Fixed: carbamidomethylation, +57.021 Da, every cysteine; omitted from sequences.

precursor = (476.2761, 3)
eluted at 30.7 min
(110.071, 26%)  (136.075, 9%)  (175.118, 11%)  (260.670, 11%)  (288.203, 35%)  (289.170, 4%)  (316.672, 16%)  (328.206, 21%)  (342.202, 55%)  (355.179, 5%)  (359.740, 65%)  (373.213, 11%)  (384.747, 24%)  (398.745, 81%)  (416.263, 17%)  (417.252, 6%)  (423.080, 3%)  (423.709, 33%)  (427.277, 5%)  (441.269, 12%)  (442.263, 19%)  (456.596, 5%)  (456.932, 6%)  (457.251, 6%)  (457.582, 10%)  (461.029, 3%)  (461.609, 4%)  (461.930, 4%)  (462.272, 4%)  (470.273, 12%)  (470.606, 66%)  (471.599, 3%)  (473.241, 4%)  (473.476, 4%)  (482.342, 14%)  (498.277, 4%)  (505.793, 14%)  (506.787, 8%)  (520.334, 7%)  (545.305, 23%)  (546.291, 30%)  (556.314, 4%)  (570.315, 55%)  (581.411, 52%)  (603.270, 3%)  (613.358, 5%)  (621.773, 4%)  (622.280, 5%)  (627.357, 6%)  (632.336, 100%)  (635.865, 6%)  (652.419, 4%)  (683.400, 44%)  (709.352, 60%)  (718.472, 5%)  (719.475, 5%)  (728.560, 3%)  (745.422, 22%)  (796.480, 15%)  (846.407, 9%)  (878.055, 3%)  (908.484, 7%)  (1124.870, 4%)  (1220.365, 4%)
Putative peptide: RLLVVHYEELR
Probability: 99%
Alternatives: n/a
Modifications: none; Monoisotopic mass: 1425.8092 Da; Precursor mass error: -1.9 ppm; Cleavages seen: 8 of 10
Peak identities: precursor-NH3+++ = 470.606; b6++ = 359.740; y5 = 709.352; b9++ = 570.315; b5 = 581.411; y2 = 288.203; y6++ = 423.709; y4 = 546.291; immonium H = 110.071; b4 = 482.342; b8++ = 505.793; b7++ = 441.269; precursor-H2O+++ = 470.273; y1 = 175.118; immonium Y = 136.075; y6 = 846.407; y10-NH3++ = 627.357; y3 = 417.252; y10++ = 635.865; b6 = 718.472; y5++ = 355.179; y7++ = 473.241

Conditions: Recorded for this sample: run type: standard. How were the ions fragmented? By HCD. The sample consists of synthetic peptides.